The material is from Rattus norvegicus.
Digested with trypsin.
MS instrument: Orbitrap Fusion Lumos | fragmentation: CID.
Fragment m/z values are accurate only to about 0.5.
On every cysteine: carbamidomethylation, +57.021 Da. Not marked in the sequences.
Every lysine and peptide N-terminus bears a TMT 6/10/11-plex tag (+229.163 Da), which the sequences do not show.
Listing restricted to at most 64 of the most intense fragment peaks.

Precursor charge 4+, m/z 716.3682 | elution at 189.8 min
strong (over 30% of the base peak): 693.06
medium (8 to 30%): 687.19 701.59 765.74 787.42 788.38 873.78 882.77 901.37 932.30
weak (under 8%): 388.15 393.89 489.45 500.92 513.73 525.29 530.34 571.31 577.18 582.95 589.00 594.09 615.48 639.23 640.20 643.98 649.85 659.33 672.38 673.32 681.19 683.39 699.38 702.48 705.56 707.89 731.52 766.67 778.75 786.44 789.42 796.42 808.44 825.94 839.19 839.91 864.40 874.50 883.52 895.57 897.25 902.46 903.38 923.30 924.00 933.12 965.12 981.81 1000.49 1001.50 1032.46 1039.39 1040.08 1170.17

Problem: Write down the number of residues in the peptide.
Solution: Residue count: 22.

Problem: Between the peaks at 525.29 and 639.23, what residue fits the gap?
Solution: Observed 113.94, residue mass 114.04, matched to asparagine (N).

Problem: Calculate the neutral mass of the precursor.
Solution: Taking the proton mass 1.00728 off the m/z and then multiplying by 4 gives 2861.444 Da.

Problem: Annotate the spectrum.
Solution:
  525.29 y4
  639.23 y5
  786.44 y6
  901.37 y7
  1000.49 y8
  731.52 y12(2+)
  693.06 y17(3+)
  672.38 b4
  787.42 b5
  701.59 b10(2+)
  765.74 b11(2+)
  882.77 b13(2+)
  932.30 b14(2+)
  873.78 b13-18(2+) or b13-17(2+)
  673.32 b4+i
  788.38 b5+i
  902.46 y7+i

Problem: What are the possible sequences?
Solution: TILDDLRTEDQFSVVDFNHNVR
Match probability: 0.99

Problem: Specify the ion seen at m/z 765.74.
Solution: The ion at m/z 765.74 is b11(2+), corresponding to the first 11 residues (TILDDLRTEDQ), charge 2+.